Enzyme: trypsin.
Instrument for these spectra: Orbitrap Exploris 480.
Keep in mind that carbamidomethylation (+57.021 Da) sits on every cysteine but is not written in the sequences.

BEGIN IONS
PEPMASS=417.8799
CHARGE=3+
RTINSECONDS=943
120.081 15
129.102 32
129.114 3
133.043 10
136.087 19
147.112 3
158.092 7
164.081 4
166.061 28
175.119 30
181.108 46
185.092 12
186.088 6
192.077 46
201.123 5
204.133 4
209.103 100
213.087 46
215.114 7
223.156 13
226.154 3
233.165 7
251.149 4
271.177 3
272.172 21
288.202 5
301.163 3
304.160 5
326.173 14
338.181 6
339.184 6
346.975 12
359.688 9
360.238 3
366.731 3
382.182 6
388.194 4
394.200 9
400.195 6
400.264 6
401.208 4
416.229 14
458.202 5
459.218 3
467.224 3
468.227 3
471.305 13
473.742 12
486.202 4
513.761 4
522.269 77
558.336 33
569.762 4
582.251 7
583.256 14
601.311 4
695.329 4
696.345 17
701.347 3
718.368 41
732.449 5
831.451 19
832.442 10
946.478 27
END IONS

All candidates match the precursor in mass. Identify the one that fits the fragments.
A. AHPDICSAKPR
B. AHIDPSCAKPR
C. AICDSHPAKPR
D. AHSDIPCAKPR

Choose A, AHPDICSAKPR. Compare the matched b and y ions: 13 for A, 8 for B, 4 for C and 6 for D.

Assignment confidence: 99%
What each peak is:
ion	m/z
y_1	175.12
y_2	272.17
y_3	400.26
y_4	471.31
y_5	558.34
y_6	718.37
y_6^2+	359.69
y_7	831.45
y_7^2+	416.23
y_8	946.48
y_8^2+	473.74
y_9^2+	522.27
y_10^3+	394.20
b_2	209.10
y_1-NH3	158.09
y_6-NH3	701.35
a_2	181.11
PD-CO internal	185.09
PD internal	213.09
KP internal	226.15
PDI internal	326.17
PDIC internal	486.20
immonium R	129.11
immonium C(cam)	133.04